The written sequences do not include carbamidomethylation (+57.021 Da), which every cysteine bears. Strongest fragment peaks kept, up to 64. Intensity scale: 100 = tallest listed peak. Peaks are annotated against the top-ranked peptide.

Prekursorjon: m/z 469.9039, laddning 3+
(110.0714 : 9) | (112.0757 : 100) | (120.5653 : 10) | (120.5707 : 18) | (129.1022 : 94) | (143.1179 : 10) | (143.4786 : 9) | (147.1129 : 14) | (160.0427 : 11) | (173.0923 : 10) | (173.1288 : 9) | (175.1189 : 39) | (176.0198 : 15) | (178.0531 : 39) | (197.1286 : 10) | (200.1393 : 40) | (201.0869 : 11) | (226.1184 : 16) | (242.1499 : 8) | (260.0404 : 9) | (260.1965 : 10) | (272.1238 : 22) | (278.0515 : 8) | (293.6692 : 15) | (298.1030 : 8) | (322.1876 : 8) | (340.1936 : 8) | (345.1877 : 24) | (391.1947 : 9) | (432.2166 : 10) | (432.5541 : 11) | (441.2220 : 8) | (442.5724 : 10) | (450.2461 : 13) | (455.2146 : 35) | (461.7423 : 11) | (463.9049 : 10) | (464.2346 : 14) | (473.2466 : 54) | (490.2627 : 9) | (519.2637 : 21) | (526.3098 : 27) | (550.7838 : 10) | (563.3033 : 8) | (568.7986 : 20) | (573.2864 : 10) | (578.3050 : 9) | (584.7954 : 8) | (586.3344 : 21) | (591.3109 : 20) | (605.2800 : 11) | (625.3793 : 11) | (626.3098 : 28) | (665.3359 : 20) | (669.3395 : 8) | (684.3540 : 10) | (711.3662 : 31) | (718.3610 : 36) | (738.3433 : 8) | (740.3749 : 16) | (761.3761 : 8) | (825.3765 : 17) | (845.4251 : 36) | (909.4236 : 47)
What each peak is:
y(1) +R 175.1189
y(2) +F 322.1876
y(3) +Q 450.2461
y(4) +Q 578.3050
y(5) +S 665.3359
y(7) +PM[+15.9949] 909.4236
y(7)(2+) 455.2146
y(8)(2+) +K 519.2637
y(9)(2+) +V 568.7986
y(10)(2+) +D 626.3098
b(2) +K[+27.9949]D 272.1238
y(7)-64 845.4251
a(1) 129.1022
parent-18(3+) 463.9049
parent-17(3+) 464.2346
Leading candidate: K[+27.9949]DVKPM[+15.9949]SQQFR (medium) / [+27.9949]-KDVKPM[+15.9949]SQQFR (very low)
Too few site-determining ions to place the modification firmly.
From protein: Zinc finger protein sdc-3 (sdc-3, P34706) | Protein's organism: Caenorhabditis elegans | Precursor neutral mass: 1406.690 Da

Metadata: The sample was obtained from Caenorhabditis elegans. Conditions of this sample: treatment: BS3 cross-linking; dose: 0.5 mM BS3; extract: in-gel trypsin digest of cross-linked bands. The proteins had been digested by trypsin. MS used: Orbitrap Ascend.